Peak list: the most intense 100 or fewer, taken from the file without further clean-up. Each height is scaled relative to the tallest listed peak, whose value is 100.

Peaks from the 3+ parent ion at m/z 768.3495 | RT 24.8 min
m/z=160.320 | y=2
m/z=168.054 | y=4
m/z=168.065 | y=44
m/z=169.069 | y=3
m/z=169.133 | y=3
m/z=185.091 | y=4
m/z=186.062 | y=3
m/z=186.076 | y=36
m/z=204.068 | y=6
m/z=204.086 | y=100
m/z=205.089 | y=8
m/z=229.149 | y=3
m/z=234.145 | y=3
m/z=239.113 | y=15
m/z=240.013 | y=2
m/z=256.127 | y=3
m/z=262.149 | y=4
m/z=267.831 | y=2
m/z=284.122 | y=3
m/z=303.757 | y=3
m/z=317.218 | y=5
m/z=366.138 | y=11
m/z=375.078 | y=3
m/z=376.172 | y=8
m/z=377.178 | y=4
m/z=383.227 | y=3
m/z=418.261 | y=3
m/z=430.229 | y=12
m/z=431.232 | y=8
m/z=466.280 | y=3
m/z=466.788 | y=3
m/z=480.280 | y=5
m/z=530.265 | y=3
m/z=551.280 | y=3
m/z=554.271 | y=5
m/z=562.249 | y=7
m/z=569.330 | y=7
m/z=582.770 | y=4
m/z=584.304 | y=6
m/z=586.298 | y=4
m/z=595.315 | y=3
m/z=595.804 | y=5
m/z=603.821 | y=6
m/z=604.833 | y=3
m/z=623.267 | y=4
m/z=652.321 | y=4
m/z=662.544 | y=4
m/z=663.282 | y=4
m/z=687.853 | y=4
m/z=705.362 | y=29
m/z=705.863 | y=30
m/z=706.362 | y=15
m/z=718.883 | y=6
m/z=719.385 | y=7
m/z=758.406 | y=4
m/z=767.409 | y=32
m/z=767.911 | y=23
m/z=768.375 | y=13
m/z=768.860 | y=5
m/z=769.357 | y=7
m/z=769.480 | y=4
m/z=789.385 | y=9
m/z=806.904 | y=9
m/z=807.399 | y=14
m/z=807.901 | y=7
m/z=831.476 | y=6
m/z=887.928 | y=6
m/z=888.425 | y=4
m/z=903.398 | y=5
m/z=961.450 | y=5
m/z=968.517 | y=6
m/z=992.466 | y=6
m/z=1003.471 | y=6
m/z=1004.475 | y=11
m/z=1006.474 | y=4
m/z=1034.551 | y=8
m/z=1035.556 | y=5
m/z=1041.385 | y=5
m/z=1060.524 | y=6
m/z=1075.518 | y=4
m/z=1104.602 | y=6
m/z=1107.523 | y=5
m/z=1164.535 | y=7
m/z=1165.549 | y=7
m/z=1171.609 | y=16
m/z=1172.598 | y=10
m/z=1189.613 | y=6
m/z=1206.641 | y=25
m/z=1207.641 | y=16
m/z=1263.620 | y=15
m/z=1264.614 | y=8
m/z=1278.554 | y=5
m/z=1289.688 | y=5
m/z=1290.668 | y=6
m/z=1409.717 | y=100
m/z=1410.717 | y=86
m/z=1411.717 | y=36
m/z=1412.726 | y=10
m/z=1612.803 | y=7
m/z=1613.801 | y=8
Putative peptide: THHWN[Glycan:HexNAc3Hex3]ITAVK at M+1 - very likely
Calculated mass: 2301.0271 Da
Cleavages seen: 7 of 9
Species: Homo sapiens
Neutral mass: 2302.027 Da (M+1 peak)
Peak annotations: 317.218 y(3), 418.261 y(4), 831.476 y(7), 968.517 y(8), 239.113 b(2), 376.172 b(3), 562.249 b(4), 789.385 b(6), 961.450 b(8), 1060.524 b(9), 168.065 ox HexNAc-2H2O, 186.076 ox HexNAc-H2O, 204.086 ox HexNAc, 366.138 ox HexHexNAc, 603.821 Y0 2+, 705.362 Y1 2+, 806.904 Y2 2+, 887.928 Y3 2+, 1206.641 Y0, 1409.717 Y1, 1612.803 Y2, 169.069 ox HexNAc-2H2O isotope, 205.089 ox HexNAc isotope, 377.178 b(3) isotope, 705.863 Y1 2+ isotope, 706.362 Y1 2+ 2nd isotope, 807.399 Y2 2+ isotope, 807.901 Y2 2+ 2nd isotope, 888.425 Y3 2+ isotope, 1207.641 Y0 isotope, 1410.717 Y1 isotope, 1411.717 Y1 2nd isotope, 1412.726 Y1 3rd isotope, 1613.801 Y2 isotope

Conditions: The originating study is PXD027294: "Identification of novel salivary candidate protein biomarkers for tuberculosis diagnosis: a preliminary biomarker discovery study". The biological source of the sample is Homo sapiens. Digestion protease: trypsin. The measurements used Q Exactive as the mass spectrometer and HCD for fragmentation.